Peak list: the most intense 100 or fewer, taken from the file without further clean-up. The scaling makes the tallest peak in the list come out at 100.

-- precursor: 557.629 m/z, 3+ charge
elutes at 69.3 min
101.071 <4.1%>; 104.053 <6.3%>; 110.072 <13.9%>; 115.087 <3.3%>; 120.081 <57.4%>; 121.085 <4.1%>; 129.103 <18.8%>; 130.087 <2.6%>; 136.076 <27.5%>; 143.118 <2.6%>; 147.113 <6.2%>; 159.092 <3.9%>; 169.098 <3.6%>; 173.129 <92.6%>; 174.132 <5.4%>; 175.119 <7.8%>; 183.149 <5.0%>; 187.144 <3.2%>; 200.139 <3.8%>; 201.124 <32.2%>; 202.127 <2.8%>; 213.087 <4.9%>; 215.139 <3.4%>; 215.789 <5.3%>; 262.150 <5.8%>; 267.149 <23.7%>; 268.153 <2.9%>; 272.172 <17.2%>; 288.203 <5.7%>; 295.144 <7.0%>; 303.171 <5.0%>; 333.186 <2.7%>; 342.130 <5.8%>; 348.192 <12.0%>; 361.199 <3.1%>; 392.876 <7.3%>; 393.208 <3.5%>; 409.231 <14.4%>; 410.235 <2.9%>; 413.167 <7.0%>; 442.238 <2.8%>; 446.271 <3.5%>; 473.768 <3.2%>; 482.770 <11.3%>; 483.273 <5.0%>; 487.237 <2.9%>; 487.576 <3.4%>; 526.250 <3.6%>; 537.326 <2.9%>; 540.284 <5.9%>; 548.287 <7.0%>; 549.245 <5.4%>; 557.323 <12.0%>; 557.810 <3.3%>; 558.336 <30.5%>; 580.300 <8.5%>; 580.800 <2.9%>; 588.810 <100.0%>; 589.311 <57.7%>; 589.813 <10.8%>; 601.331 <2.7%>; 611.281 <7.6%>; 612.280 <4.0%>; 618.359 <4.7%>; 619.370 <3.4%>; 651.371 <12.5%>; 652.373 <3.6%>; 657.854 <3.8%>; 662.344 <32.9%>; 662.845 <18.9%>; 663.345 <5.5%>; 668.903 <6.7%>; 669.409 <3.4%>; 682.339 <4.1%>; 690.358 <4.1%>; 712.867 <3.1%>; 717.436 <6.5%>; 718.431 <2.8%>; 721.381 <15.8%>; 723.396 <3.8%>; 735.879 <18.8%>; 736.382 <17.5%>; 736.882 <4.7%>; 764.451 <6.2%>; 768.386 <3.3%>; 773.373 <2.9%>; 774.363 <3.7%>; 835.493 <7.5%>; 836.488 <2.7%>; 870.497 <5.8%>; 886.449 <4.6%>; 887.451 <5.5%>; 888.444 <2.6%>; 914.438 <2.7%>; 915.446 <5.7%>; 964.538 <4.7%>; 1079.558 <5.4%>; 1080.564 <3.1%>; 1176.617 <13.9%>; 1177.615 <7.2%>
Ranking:
* SLFFPDEAINKHPR (prob. 99%)
Mods: none; Calculated mass: 1669.8576 Da; Explained intensity: 68%; Bond coverage: 12 of 13; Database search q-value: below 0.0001; Protein match: Glutamate--cysteine ligase catalytic subunit (Gclc, P97494); Position in protein: 172-185; Species: Mus musculus; Residues whose order the peaks leave open: S1-L2
Labelled peaks:
110.07 → imm. H
120.08 → imm. F
121.09 → imm. F isotope
173.13 → a2
174.13 → a2 isotope
175.12 → y1
201.12 → b2
202.13 → b2 isotope
213.09 → internal PD
267.15 → internal FF-CO
268.15 → internal FF-CO isotope
272.17 → y2
295.14 → internal FF
342.13 → internal PDE
348.19 → b3
409.23 → y3
410.24 → y3 isotope
413.17 → internal PDEA
473.77 → y8-H2O^2
482.77 → y8^2
483.27 → y8^2 isotope
526.25 → internal PDEAI
537.33 → y4
540.28 → y9^2
580.30 → y10-NH3^2
580.80 → y10-NH3^2 isotope
588.81 → y10^2
589.31 → y10^2 isotope
589.81 → y10^2 2nd isotope
651.37 → y5
652.37 → y5 isotope
662.34 → y11^2
662.85 → y11^2 isotope
663.35 → y11^2 2nd isotope
735.88 → y12^2
736.38 → y12^2 isotope
736.88 → y12^2 2nd isotope
764.45 → y6
835.49 → y7
964.54 → y8
1079.56 → y9
1080.56 → y9 isotope
1176.62 → y10
1177.62 → y10 isotope

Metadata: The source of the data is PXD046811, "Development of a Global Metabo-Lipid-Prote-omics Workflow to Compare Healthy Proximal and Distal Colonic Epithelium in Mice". The sample analysed here came from Mus musculus. Sample details: genotype: wild type; health: healthy. The protease here was trypsin. The instrument was Q Exactive HF-X, and the fragmentation method was HCD.